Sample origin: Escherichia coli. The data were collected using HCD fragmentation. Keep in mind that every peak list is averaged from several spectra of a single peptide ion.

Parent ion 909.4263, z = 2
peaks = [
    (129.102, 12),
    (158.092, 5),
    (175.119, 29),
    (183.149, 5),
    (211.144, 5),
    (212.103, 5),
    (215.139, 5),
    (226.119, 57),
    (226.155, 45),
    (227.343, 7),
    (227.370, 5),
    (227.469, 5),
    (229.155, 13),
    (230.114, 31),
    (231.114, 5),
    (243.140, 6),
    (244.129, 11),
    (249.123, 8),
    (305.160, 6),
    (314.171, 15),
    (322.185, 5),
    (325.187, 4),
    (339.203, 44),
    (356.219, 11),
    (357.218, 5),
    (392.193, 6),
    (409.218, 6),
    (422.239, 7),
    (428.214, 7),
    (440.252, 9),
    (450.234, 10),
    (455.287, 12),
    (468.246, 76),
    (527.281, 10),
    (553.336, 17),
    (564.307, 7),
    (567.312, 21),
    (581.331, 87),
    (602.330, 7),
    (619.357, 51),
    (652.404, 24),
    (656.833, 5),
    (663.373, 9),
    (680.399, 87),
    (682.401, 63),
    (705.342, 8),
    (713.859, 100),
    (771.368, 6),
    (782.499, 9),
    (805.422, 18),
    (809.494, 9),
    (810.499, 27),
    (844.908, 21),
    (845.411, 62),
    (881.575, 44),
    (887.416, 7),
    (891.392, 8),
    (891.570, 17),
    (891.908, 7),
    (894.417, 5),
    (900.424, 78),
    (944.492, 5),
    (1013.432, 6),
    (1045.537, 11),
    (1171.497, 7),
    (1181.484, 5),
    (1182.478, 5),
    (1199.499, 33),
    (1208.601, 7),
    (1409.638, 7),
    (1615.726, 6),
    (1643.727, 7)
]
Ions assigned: 158.09 -> y1-NH3, 175.12 -> y1, 249.12 -> a2, 305.16 -> y2-NH3, 322.19 -> y2, 392.19 -> y3-NH3, 409.22 -> y3, 602.33 -> y5-NH3, 619.36 -> y5, 656.83 -> y11++, 713.86 -> y12++, 771.37 -> y13++, 805.42 -> y7, 844.91 -> y14++, 900.42 -> precursor-H2O++, 944.49 -> y8-NH3, 1013.43 -> b8, 1045.54 -> y9-NH3, 1171.50 -> a10, 1181.48 -> b10-H2O, 1182.48 -> b10-NH3, 1199.50 -> b10, 1208.60 -> y10-NH3, 1409.64 -> b12, 1615.73 -> a14, 1643.73 -> b14
Putative IDs:
1. EFDNSYTRGEPLSFR (0.99)
Mods: none; Elemental formula: C80H116N22O27; Protein match: FKBP-type peptidyl-prolyl cis-trans isomerase FkpA (fkpA, P45523); Protein positions: 180-194; Organism: Escherichia coli; Residues whose order the peaks leave open: S5-R8, G9-E10, P11-L12